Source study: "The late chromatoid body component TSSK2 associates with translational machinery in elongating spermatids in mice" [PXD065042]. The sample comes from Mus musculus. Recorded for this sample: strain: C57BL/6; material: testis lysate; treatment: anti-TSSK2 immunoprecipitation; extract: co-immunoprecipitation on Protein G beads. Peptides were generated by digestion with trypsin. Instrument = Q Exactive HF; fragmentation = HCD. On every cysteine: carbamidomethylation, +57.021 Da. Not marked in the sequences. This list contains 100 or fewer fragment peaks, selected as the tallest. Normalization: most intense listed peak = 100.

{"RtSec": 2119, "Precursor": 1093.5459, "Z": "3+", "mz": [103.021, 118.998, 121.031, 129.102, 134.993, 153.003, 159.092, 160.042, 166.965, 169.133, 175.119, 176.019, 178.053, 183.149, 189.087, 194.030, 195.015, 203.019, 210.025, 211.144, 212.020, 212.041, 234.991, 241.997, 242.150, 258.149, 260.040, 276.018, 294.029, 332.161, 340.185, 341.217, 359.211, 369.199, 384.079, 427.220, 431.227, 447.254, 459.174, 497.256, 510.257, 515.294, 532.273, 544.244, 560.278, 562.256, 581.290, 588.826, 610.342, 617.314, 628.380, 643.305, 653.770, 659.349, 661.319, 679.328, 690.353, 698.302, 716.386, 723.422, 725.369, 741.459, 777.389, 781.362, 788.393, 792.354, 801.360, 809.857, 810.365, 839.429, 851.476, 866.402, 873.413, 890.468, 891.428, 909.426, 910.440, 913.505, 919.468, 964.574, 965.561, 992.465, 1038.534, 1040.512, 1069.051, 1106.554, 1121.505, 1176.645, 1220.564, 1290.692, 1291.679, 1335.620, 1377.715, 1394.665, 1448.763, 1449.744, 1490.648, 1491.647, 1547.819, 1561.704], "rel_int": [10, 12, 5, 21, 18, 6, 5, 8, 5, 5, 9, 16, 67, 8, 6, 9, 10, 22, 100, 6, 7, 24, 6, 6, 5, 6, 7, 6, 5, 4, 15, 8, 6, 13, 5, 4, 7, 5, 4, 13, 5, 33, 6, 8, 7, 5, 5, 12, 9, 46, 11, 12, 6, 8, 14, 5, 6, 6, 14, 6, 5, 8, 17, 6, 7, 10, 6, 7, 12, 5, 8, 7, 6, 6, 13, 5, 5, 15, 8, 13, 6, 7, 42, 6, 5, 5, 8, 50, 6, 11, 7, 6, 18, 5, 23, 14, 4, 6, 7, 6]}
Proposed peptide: KMVNSVEGCADDALAGLVASNPDLQLLQGHR [high]
Modified residues: only the fixed ones | Formula: C137H228N42O47S2 | Mass error: -0.8 ppm | Cleavages seen: 20 of 30 | From protein: Triokinase/FMN cyclase (Tkfc, Q8VC30) | Location: 5-35 | Observed mass: 3277.616 Da | Order taken from the database: K1-V3, N4-S5, G8-D12, A13-L14, P22-D23, G29-H30
Ions assigned: y1 (175.119), LAG internal (242.150), AGLV internal (341.217), b3 (359.211), y3 (369.199), y4 (497.256), b5 (560.278), y10++ (588.826), y5 (610.342), b12++ (653.770), b6 (659.349), y6 (723.422), b15++ (781.362), b7 (788.393), b16-NH3++ (801.360), b16++ (809.857), b16++ 13C (810.365), y7 (851.476), b17++ (866.402), y8 (964.574), y10 (1176.645), y11 (1290.692), y12 (1377.715), y27-H2O++ (1394.665), y13 (1448.763), b14 (1490.648), b14 13C (1491.647), y14 (1547.819), b15 (1561.704)